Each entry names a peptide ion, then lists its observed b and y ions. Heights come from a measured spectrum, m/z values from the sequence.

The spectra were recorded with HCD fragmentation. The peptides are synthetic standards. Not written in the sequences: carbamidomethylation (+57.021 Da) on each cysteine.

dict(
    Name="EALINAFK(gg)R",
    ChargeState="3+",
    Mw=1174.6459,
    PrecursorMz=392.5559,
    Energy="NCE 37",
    masses=[175.119, 201.087, 314.171, 417.257, 564.325, 635.362, 749.405, 862.489],
    heights=[83, 34, 17, 91, 100, 89, 82, 11],
    ion=["y1", "b2", "b3", "y2", "y3", "y4", "y5", "y6"]
)

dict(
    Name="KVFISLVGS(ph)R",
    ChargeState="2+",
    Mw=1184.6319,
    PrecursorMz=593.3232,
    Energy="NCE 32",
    masses=[175.119, 228.171, 375.239, 399.139, 479.742, 488.323, 498.207, 575.355, 611.291, 688.439, 698.323, 787.508, 811.407, 958.476, 1057.544],
    heights=[59, 100, 71, 6, 12, 41, 12, 24, 12, 18, 65, 24, 35, 82, 24],
    ion=["y1", "b2", "b3", "y3", "y8++", "b4", "y4", "b5", "y5", "b6", "y6", "b7", "y7", "y8", "y9"]
)

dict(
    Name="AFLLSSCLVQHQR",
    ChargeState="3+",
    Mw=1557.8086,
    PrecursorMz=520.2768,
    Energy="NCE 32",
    masses=[175.119, 219.113, 303.178, 332.197, 334.185, 390.727, 440.236, 470.743, 514.259, 557.775, 568.295, 614.317, 667.363, 670.859, 744.393, 780.448, 940.478, 1027.510, 1114.542],
    heights=[13, 63, 16, 23, 2, 5, 27, 13, 29, 100, 46, 79, 39, 47, 2, 25, 16, 19, 34],
    ion=["y1", "b2", "y2", "b3", "y5++", "y6++", "y3", "y7++", "y8++", "y9++", "y4", "y10++", "y5", "y11++", "y12++", "y6", "y7", "y8", "y9"]
)

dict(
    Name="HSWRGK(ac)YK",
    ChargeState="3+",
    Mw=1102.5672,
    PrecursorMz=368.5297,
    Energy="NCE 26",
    masses=[147.113, 225.098, 284.143, 310.176, 347.206, 397.706, 440.245, 479.238, 483.761, 537.303, 624.300, 693.404, 794.406],
    heights=[13, 9, 1, 6, 1, 29, 18, 25, 100, 7, 2, 1, 4],
    ion=["y1", "b2", "b4++", "y2", "y5++", "b6++", "y6++", "b7++", "y7++", "y4", "b5", "y5", "b6"]
)

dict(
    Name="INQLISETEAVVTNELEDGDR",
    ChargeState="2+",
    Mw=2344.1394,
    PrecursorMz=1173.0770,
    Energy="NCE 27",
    masses=[175.119, 228.134, 347.167, 356.193, 462.194, 469.277, 582.361, 591.237, 669.393, 704.321, 798.436, 833.364, 899.483, 947.406, 995.484, 1028.526, 1048.454, 1059.513, 1099.563, 1147.523, 1198.631, 1246.591, 1297.700, 1317.628, 1446.671, 1547.718, 1676.761, 1763.793, 1876.877, 1989.961],
    heights=[14, 7, 25, 69, 13, 76, 33, 15, 7, 16, 10, 11, 7, 25, 3, 8, 74, 5, 20, 100, 16, 43, 9, 45, 26, 38, 17, 64, 16, 5],
    ion=["y1", "b2", "y3", "b3", "y4", "b4", "b5", "y5", "b6", "y6", "b7", "y7", "b8", "y8", "y18++", "b9", "y9", "y19++", "b10", "y10", "b11", "y11", "b12", "y12", "y13", "y14", "y15", "y16", "y17", "y18"]
)

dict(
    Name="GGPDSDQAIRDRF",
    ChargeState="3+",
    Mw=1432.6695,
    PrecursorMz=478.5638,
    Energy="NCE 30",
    masses=[115.050, 166.086, 212.103, 322.187, 327.130, 389.222, 437.214, 453.251, 510.765, 554.281, 611.794, 660.321],
    heights=[5, 1, 1, 5, 1, 2, 2, 19, 9, 57, 100, 25],
    ion=["b2", "y1", "b3", "y2", "b4", "y6++", "y3", "y7++", "y8++", "y9++", "y10++", "y11++"]
)

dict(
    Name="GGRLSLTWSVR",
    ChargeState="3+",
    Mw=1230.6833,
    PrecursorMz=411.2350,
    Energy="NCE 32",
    masses=[175.119, 236.137, 271.151, 274.153, 274.187, 324.677, 343.203, 361.219, 384.235, 471.267, 529.293, 547.299, 584.352, 587.838, 648.346, 685.399, 761.430],
    heights=[34, 1, 12, 2, 12, 2, 7, 100, 5, 34, 4, 90, 34, 2, 28, 13, 2],
    ion=["y1", "b5++", "b3", "y4++", "y2", "y5++", "b7++", "y3", "b4", "b5", "b10++", "y4", "b6", "y10++", "y5", "b7", "y6"]
)

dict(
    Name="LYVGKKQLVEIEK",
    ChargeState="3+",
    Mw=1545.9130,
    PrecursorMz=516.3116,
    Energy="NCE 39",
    masses=[147.113, 276.155, 277.155, 389.239, 493.798, 518.282, 557.845, 586.356, 617.350, 635.890, 636.390, 717.422, 730.435, 817.493, 858.493, 986.588, 1171.704],
    heights=[100, 84, 87, 48, 19, 39, 16, 48, 29, 48, 32, 19, 29, 6, 29, 32, 13],
    ion=["y1", "y2", "b2", "y3", "y8++", "y4", "y9++", "y10++", "y5", "y11++", "b11++", "y12++", "y6", "b7", "y7", "y8", "y10"]
)

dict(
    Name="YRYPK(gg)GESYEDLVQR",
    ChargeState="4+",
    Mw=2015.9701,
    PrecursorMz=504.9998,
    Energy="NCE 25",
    masses=[175.119, 201.627, 258.169, 303.178, 320.172, 402.246, 411.716, 463.214, 483.235, 504.749, 515.330, 539.251, 548.265, 629.796, 694.318, 751.831, 759.400, 808.373, 822.426, 1008.490, 1095.522],
    heights=[10, 9, 7, 83, 10, 100, 9, 4, 13, 34, 29, 6, 16, 37, 16, 86, 11, 35, 10, 6, 5],
    ion=["y1", "y3++", "y4++", "y2", "b2", "y3", "b5++", "b10+++", "b3", "b7++", "y4", "b12+++", "b8++", "b9++", "b10++", "b11++", "y6", "b12++", "b5", "b7", "b8"]
)

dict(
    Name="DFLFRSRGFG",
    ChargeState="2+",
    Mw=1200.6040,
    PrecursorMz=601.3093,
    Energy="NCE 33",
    masses=[223.108, 263.103, 376.187, 413.720, 436.230, 461.748, 470.262, 490.259, 523.255, 543.796, 563.793, 679.356, 922.489],
    heights=[3, 19, 5, 2, 1, 12, 4, 2, 7, 100, 2, 2, 8],
    ion=["y2", "b2", "b3", "y7++", "y4", "b7++", "y8++", "b8++", "b4", "y9++", "b9++", "b5", "b7"]
)

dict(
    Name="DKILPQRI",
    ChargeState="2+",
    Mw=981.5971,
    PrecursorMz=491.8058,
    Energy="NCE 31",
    masses=[132.102, 244.129, 357.213, 426.259, 434.292, 470.297, 513.314, 626.398, 739.482],
    heights=[4, 36, 32, 2, 6, 12, 100, 92, 72],
    ion=["y1", "b2", "b3", "b7++", "y7++", "b4", "y4", "y5", "y6"]
)

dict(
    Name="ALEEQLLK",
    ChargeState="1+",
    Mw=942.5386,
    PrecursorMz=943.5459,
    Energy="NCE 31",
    masses=[147.113, 185.128, 314.171, 373.281, 443.214, 501.340, 571.272, 630.382, 684.356, 759.425, 797.440],
    heights=[26, 39, 43, 42, 45, 33, 97, 34, 100, 26, 24],
    ion=["y1", "b2", "b3", "y3", "b4", "y4", "b5", "y5", "b6", "y6", "b7"]
)